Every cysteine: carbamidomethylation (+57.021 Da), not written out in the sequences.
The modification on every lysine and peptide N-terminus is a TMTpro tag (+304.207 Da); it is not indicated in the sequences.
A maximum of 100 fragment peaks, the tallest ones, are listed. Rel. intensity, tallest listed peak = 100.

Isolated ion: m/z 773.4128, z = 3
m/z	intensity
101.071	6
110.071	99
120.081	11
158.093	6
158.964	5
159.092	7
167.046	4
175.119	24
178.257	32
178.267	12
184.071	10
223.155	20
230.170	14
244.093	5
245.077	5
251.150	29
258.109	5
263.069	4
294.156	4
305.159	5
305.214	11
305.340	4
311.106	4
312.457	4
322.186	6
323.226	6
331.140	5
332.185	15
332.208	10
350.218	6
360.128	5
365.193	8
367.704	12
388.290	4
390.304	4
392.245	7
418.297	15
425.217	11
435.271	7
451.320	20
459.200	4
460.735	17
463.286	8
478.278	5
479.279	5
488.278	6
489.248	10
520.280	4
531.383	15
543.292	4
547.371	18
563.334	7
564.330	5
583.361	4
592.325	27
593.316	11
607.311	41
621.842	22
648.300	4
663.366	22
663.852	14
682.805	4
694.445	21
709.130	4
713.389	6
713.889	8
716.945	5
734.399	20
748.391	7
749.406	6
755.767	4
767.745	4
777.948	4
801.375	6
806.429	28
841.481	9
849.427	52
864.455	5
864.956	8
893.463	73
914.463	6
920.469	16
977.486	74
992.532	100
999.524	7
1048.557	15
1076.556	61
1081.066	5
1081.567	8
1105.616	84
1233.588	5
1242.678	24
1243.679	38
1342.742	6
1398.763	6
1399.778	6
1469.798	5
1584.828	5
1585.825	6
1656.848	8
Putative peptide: SAEAADAGVHLVSGWQIFR
How sure: secure
PTMs: only the fixed ones | Theoretical neutral mass: 2317.2140 Da | Intensity explained: 69% | Backbone bonds with an ion: 18 of 18 | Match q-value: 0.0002 | From protein: D-aspartate oxidase (Ddo, Q922Z0) | Residues: 81-99 | Species: Mus musculus | Precursor neutral mass: 2317.217 Da | Order not shown by the fragments: none
Fragment ions: 175.119 = y1, 322.186 = y2, 435.271 = y3, 563.334 = y4, 749.406 = y5, 806.429 = y6, 893.463 = y7, 992.532 = y8, 1105.616 = y9, 1242.678 = y10, 621.842 = y10(2+), 1398.763 = y12, 1469.798 = y13, 1584.828 = y14, 392.245 = b1, 463.286 = b2, 592.325 = b3, 663.366 = b4, 734.399 = b5, 849.427 = b6, 920.469 = b7, 977.486 = b8, 1076.556 = b9, 607.311 = b10(2+), 663.852 = b11(2+), 713.389 = b12(2+), 158.093 = y1-NH3, 305.159 = y2-NH3, 564.330 = a3, 1048.557 = a9, 767.745 = precursor-NH3(3+), 223.155 = int. HL-CO, 244.093 = int. DAG, 251.150 = int. HL, 258.109 = int. AAD, 294.156 = int. GVH, 331.140 = int. SGW, 350.218 = int. VHL, 365.193 = int. AGVH, 459.200 = int. SGWQ, 101.071 = Q immonium, 110.071 = H immonium, 120.081 = F immonium, 159.092 = W immonium, 305.214 = whole tag, 713.889 = b12(2+) iso1, 1399.778 = y12 iso1, 1585.825 = y14 iso1

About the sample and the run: This sample is of Mus musculus origin. The sample: material: heart. The proteins were cleaved with trypsin. The fragmentation method was HCD, and the measurements were made on Orbitrap Fusion Lumos.